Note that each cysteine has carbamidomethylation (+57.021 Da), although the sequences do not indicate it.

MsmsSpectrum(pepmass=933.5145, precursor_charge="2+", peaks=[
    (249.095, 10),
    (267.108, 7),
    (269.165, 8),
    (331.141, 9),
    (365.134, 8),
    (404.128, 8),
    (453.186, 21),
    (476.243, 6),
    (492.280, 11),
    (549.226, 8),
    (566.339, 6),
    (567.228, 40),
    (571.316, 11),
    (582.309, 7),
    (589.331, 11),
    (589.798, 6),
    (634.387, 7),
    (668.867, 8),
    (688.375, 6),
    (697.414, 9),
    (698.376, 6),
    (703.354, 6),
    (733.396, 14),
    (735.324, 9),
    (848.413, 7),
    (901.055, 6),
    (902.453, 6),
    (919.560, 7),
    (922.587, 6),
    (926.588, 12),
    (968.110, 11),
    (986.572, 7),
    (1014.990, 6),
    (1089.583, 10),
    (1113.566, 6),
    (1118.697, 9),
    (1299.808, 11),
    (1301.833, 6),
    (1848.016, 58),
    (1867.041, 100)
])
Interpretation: EHWNPAIVALVYNVLK (highly likely)
Molecular formula: C89H136N22O22
Theoretical neutral mass: 1865.0200 Da
Precursor error: -2.9 ppm
Matched intensity: 26%
Bonds covered: 6 of 15
Source protein: Serine/threonine-protein phosphatase 2A 56 kDa regulatory subunit epsilon isoform (PPP2R5E, Q16537)
Residues: 397-412
Organism: Homo sapiens
Order taken from the database: E1-H2, P5-A6, A9-K16
Peaks accounted for:
ion	m/z
b2-H2O	249.10
b2	267.11
b3	453.19
b4-H2O	549.23
b4	567.23
b12-H2O²⁺	688.38
b6	735.32
b7	848.41
y8	919.56
b10-H2O	1113.57
y12	1299.81

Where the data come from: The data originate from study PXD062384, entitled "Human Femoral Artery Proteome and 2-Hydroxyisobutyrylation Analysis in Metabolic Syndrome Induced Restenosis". The biological source of the sample is Homo sapiens. The proteins were cleaved with trypsin. Measured on timsTOF Pro. Fragment m/z values are singly charged equivalents where a charge could be assigned, and as recorded otherwise.